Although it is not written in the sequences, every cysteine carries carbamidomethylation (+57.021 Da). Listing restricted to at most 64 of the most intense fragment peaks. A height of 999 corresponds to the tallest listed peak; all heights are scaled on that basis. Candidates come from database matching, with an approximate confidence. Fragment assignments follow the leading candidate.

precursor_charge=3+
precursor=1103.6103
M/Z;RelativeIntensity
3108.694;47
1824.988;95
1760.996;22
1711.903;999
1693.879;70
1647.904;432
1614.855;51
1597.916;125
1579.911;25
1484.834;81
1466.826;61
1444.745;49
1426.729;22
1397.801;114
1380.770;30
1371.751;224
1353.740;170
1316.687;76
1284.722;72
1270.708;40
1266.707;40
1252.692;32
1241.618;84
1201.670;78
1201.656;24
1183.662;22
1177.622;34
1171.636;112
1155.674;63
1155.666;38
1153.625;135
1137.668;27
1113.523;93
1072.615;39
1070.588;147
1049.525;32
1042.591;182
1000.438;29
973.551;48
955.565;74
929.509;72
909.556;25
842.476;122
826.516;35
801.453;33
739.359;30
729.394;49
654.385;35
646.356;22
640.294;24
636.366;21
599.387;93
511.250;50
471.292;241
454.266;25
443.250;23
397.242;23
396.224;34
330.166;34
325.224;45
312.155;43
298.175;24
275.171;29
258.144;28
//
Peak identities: 1711.903 [y15], 1647.904 [y15-CH4SO], 471.292 [y4], 1371.751 [b12], 1042.591 [b9], 1353.740 [b12-H2O], 1597.916 [b14], 1824.988 [y16], 599.387 [y5], 1484.834 [b13], 1316.687 [y11], 929.509 [b8], 1693.879 [y15-H2O], 1155.674 [b10], 1466.826 [b13-H2O], 1614.855 [y14], 511.250 [internal PGLQD], 729.394 [internal PVKEFQ], 1444.745 [y12], 973.551 [y8], 3108.694 [y27], 325.224 [internal PVK], 312.155 [internal IDT-H2O], 1270.708 [b11], 1072.615 [y9], 654.385 [b6], 826.516 [y7], 330.166 [internal IDT], 396.224 [internal PGLQ], 801.453 [b7], 1252.692 [b11-H2O], 275.171 [y2], 258.144 [y2-NH3], 1137.668 [b10-H2O], 909.556 [y8-CH4SO], 454.266 [y4-NH3], 1579.911 [b14-H2O], 298.175 [b3], 1201.656 [y10], 640.294 [internal PGLQDE], 397.242 [b4], 443.250 [internal IIDT], 1426.729 [y12-H2O], 1760.996 [y16-CH4SO], 636.366 [b6-H2O]
Rank 1: SLPVKEFQIIDTLLPGLQDEVM[Oxidation]NIKPVQK (99%)
Share of listed intensity explained: 75% | Cleavages seen: 22 of 28 | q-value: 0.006 | Source protein: Small ribosomal subunit protein uS5 (RPS2, P25443) | Residues: 60-88 | Organism: Saccharomyces cerevisiae | Observed mass: 3307.809 Da | Cleavage: one end was not made by the enzyme

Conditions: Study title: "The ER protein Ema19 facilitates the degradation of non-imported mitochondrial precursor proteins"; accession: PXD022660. Organisms in this study: Chlamydomonas reinhardtii and Saccharomyces cerevisiae. Enzyme: trypsin. Instrument = Q Exactive HF. Processing: isotope clusters collapsed and converted to charge 1; other peaks left as measured.